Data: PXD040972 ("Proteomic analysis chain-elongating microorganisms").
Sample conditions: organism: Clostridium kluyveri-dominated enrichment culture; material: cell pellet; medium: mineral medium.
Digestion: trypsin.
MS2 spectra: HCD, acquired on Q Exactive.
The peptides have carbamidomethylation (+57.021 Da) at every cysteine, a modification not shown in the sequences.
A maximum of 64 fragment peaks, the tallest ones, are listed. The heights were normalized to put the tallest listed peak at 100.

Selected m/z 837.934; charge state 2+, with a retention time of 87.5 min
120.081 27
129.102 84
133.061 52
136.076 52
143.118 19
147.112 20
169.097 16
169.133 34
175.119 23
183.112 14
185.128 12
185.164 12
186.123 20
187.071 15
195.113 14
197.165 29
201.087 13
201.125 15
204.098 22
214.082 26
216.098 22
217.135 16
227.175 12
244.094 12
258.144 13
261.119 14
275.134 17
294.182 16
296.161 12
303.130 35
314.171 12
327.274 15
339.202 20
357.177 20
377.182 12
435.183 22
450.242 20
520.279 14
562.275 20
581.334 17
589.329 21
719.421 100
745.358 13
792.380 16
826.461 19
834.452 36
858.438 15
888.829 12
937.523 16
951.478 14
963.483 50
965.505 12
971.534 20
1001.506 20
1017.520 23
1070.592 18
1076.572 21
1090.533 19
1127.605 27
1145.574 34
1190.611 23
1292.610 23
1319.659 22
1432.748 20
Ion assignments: 133.061 -> y1, 1127.605 -> b11, 435.183 -> y5, 204.098 -> y2, 1070.592 -> b10, 217.135 -> a2, 187.071 -> y2-17, 858.438 -> b8, 261.119 -> y3, 745.358 -> b7, 244.094 -> y3-17
Sequence: LMGKEEGILVGISSGAN
How sure: 99%
PTMs: none | Bond coverage: 8 of 16 | Measured neutral mass: 1673.853 Da | Cleavage: one end was not made by the enzyme | Order taken from the database: L1-G7, L9-V10